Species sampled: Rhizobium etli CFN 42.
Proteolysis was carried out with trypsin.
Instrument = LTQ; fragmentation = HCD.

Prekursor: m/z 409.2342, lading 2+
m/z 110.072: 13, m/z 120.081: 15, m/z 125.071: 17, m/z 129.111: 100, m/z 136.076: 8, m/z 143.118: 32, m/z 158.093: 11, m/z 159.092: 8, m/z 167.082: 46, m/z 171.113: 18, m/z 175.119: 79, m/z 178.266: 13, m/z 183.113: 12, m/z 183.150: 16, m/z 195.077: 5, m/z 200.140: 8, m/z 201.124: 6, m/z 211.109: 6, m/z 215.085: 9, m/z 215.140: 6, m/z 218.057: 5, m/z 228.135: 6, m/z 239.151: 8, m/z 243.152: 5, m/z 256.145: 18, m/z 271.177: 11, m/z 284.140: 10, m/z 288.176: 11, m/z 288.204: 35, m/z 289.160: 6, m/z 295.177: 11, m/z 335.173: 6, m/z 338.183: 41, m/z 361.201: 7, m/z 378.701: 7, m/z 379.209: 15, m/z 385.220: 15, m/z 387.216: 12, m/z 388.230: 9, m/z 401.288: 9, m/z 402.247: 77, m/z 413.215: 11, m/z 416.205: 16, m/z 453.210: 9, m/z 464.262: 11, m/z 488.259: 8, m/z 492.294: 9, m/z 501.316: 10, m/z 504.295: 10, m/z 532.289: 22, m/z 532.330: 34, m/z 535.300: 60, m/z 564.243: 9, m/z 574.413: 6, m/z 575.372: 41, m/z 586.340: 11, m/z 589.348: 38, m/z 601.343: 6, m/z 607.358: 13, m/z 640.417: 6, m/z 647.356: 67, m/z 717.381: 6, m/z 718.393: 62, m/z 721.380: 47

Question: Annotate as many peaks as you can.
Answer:
y1 +R: 175.12
y2 +L: 288.20
y3 +L: 401.29
y4 +M: 532.33
y5 +D: 647.36
y6 +A: 718.39
b2 +VA: 171.11
y1-NH3: 158.09
y2-NH3: 271.18
a2: 143.12

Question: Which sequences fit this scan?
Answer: VADMLLR
Match confidence: 99%

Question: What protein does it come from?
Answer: Probable transcriptional regulator protein (RHE_CH01121, Q2KB58), residues 314 to 320.

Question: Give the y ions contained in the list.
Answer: y1, y2, y3, y4, y5 and y6.

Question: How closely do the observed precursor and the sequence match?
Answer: Error +1.3 ppm vs. calculated m/z 409.2337.

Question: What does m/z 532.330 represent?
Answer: At m/z 532.330: y4, corresponding to the last 4 residues (MLLR), charge 1+.